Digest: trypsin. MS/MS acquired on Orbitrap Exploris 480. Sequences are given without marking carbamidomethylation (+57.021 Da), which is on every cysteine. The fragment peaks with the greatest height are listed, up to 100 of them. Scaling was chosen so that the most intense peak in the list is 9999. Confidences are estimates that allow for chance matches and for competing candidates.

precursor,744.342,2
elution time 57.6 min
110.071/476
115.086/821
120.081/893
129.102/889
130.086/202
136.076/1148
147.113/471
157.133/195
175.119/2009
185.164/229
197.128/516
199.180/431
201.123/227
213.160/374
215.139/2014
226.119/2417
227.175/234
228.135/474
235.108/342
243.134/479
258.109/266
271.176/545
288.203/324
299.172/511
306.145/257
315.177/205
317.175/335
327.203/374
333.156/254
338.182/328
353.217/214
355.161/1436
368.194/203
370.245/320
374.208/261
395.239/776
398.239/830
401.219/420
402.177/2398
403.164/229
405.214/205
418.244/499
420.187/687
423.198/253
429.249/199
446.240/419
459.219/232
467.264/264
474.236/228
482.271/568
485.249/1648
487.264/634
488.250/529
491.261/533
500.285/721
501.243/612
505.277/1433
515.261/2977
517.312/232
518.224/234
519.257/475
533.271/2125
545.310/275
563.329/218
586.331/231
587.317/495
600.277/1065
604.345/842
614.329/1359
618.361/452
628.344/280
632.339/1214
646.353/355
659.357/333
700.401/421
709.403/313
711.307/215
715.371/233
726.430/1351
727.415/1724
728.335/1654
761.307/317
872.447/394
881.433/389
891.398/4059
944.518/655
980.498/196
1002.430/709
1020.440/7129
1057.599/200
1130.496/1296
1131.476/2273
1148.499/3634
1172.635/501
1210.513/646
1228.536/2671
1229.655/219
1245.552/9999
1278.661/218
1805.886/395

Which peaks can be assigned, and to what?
{"y1 +R": 175.119, "y2 +Y": 338.182, "y3 +F": 485.249, "y4 +D": 600.277, "y5 +Q": 728.335, "y6 +Y": 891.398, "y7 +E": 1020.440, "y8 +Q": 1148.499, "y9 +P": 1245.552, "b2 +EL": 243.134, "y5-NH3": 711.307, "y7-H2O": 1002.430, "y8-H2O": 1130.496, "y8-NH3": 1131.476, "y9-NH3": 1228.536, "a2": 215.139, "internal PQ": 226.119, "internal QE": 258.109, "internal PQE": 355.161, "internal PQEY": 518.224, "internal PQEYQD": 761.307, "immonium F": 120.081, "immonium Y": 136.076}

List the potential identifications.
ELPQEYQDFYR
Est. probability: 99%

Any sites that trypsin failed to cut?
No.

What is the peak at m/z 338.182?
That's y2 at m/z 338.182, in other words the last 2 residues (YR), charge 1+.

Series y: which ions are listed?
y1, y2, y3, y4, y5, y6, y7, y8 and y9.

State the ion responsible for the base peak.
The annotation at m/z 1245.552 is y9, which stands for the last 9 residues (PQEYQDFYR), charge 1+.